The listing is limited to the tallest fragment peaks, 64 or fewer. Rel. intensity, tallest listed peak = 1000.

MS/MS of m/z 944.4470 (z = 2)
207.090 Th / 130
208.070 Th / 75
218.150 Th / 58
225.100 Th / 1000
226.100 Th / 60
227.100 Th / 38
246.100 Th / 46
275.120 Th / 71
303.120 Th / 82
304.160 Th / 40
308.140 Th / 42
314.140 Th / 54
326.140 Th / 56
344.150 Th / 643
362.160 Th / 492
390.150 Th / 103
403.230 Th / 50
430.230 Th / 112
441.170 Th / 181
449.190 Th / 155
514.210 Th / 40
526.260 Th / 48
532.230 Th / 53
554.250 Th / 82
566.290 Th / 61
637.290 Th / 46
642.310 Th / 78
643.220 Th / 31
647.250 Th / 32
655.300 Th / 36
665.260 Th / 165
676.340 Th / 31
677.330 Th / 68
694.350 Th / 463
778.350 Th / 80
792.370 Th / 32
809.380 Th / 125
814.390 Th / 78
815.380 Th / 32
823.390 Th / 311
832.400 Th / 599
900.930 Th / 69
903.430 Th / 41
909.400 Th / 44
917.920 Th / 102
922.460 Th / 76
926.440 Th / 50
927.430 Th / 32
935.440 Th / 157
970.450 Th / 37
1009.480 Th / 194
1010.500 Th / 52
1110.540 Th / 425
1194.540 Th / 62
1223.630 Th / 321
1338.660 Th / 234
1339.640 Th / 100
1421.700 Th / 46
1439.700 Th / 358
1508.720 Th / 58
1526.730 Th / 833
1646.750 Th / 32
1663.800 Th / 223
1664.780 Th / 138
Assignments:
  304.16 y2 +ER
  403.23 y3 +V
  566.29 y4 +Y
  694.35 y5 +Q
  809.38 y6 +D
  922.46 y7 +L
  1009.48 y8 +S
  1110.54 y9 +T
  1223.63 y10 +I
  1338.66 y11 +D
  1439.70 y12 +T
  1526.73 y13 +S
  1663.80 y14 +H
  832.40 y14(2+)
  900.93 y15(2+) +H
  225.10 b2 +SH
  362.16 b3 +H
  449.19 b4 +S
  665.26 b6 +TD
  778.35 b7 +I
  1194.54 b11
  676.34 y5-H2O
  677.33 y5-NH3
  1421.70 y12-H2O
  1508.72 y13-H2O
  1646.75 y14-NH3
  823.39 y14-H2O(2+)
  207.09 b2-H2O
  344.15 b3-H2O
  532.23 b5-H2O
  647.25 b6-H2O
  935.44 p-H2O(2+)
  441.17 internal-HSTD
Top hit: SHHSTDITSLDQYVER
How sure: 99%
Theoretical neutral mass: 1886.8759 Da
Matched intensity: 80%
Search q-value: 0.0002
Taxon: Rattus norvegicus
Measured neutral mass: 1886.879 Da
Termini: one end was not made by the enzyme

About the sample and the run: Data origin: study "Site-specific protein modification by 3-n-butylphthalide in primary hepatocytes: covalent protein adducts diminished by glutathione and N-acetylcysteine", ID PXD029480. Species: Rattus norvegicus. The digest was prepared with trypsin. Instrument used: Q Exactive HF-X.